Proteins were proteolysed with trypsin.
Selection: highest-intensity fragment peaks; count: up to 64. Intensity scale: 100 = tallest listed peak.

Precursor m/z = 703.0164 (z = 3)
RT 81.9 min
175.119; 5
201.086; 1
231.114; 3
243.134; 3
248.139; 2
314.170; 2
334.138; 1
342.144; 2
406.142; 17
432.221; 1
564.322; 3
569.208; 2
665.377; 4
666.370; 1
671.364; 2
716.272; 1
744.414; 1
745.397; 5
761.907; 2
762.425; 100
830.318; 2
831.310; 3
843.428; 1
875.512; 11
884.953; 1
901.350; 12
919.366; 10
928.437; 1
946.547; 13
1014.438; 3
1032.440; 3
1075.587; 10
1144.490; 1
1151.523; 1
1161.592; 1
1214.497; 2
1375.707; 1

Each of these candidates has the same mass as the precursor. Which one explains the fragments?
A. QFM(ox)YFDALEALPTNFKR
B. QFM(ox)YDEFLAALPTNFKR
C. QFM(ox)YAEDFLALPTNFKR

A = QFM(ox)YFDALEALPTNFKR.

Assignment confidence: 99%
Fragment annotation: 762.425 y6; 406.142 b3-NH3; 946.547 y8; 901.350 b7-H2O; 875.512 y7; 919.366 b7; 1075.587 y9; 175.119 y1; 745.397 y6-NH3; 665.377 y5; 1014.438 b8-H2O; 564.322 y4; 1032.440 b8; 243.134 int. LE; 831.310 b6-NH3; 248.139 a2; 569.208 b4-NH3; 314.170 int. ALE; 830.318 b6-H2O; 334.138 int. FDA; 744.414 y6-H2O; 201.086 int. EA; 716.272 b5-NH3